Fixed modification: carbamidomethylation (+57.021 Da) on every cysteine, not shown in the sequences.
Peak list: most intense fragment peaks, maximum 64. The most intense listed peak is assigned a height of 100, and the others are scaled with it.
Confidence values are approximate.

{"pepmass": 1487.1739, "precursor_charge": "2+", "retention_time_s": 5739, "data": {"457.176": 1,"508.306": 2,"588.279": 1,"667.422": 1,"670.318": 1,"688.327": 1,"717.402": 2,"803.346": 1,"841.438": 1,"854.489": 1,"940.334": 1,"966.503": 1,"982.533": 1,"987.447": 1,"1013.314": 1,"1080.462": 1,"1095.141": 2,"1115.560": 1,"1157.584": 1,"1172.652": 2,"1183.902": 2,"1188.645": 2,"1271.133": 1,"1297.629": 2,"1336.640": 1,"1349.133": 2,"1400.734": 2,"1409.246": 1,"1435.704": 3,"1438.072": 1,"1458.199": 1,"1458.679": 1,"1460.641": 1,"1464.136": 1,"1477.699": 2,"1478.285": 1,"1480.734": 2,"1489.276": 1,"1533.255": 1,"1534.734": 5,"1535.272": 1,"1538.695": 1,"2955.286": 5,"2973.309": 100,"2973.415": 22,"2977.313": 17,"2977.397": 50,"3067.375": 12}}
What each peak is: 688.327 [y6], 803.346 [y7], 667.422 [b6], 982.533 [b8], 1458.679 [b12], 670.318 [y6-H2O], 2973.309 [p]
Shortlist: {"VIILNNWEMCANMFGTFEDTEDPAR": "60%"}

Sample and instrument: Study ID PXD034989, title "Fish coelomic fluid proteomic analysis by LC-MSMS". The protein sample was treated with trypsin for digestion. Instrument for these spectra: timsTOF Pro.